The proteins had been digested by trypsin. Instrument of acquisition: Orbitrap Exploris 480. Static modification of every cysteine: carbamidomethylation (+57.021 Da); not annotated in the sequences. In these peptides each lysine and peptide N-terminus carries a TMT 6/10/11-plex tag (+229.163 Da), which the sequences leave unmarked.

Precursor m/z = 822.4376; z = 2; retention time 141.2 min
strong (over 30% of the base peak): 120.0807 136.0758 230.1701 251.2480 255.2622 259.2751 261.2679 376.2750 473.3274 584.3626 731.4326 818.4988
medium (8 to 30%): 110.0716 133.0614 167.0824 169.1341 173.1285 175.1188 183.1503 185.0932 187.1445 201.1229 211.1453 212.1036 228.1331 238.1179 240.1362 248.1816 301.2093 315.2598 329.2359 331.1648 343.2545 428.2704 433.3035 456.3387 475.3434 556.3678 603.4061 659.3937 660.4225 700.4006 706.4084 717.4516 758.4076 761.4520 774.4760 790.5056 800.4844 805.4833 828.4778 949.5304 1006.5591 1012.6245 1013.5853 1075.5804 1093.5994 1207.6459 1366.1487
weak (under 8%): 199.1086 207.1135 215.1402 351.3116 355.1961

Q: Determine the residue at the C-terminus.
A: Phenylalanine (F).

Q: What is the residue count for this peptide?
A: Number of residues: 14.

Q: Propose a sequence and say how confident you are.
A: LIFGGTMGSNALSF, secure

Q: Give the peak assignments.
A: 343.2545 [b1 +L] | 456.3387 [b2 +I] | 603.4061 [b3 +F] | 660.4225 [b4 +G] | 717.4516 [b5 +G] | 818.4988 [b6 +T] | 949.5304 [b7 +M] | 1006.5591 [b8 +G] | 1093.5994 [b9 +S] | 1207.6459 [b10 +N] | 800.4844 [b6-H2O] | 1075.5804 [b9-H2O] | 315.2598 [a1] | 790.5056 [a6] | 120.0807 [imm. F] | 230.1701 [intact tag]

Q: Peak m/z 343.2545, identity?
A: The identity of the m/z 343.2545 peak is b1: the first residue (L), charge 1+.